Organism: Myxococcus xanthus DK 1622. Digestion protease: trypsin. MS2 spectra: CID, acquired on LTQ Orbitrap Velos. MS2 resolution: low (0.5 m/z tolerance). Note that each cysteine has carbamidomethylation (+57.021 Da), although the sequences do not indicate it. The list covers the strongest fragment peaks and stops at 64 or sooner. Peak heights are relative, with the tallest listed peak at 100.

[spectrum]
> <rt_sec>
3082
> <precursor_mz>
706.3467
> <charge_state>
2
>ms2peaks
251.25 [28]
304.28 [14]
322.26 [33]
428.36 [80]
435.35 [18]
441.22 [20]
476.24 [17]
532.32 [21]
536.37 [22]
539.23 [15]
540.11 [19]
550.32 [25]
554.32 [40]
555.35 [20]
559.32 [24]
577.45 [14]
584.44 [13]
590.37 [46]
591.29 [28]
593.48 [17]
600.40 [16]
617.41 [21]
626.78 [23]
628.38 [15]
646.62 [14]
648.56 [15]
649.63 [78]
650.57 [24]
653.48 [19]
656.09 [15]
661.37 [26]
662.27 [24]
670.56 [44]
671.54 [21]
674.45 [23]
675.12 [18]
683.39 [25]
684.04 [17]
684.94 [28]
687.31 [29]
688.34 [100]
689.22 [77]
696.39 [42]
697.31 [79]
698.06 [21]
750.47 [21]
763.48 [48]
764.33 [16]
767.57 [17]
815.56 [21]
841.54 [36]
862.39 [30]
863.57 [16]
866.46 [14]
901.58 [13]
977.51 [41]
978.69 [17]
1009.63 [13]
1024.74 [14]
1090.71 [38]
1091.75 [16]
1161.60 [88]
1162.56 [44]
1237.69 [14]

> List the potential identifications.
IHALDVGDDDSVR 0.99

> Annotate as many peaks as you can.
{"251.25": "b2", "304.28": "b3-H2O", "322.26": "b3", "435.35": "b4", "476.24": "y4", "532.32": "b5-H2O", "550.32": "b5", "649.63": "b6 or y12^2", "697.31": "precursor-H2O^2", "763.48": "y7", "764.33": "y7 13C", "862.39": "y8", "863.57": "y8 13C", "977.51": "y9", "978.69": "y9 13C", "1090.71": "y10", "1091.75": "y10 13C", "1161.60": "y11", "1162.56": "y11 13C", "1237.69": "b12"}

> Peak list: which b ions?
b2, b3, b4, b5 and b12.

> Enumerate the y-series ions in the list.
y4, y7, y8, y9, y10 and y11.

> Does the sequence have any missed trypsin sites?
No missed cleavages.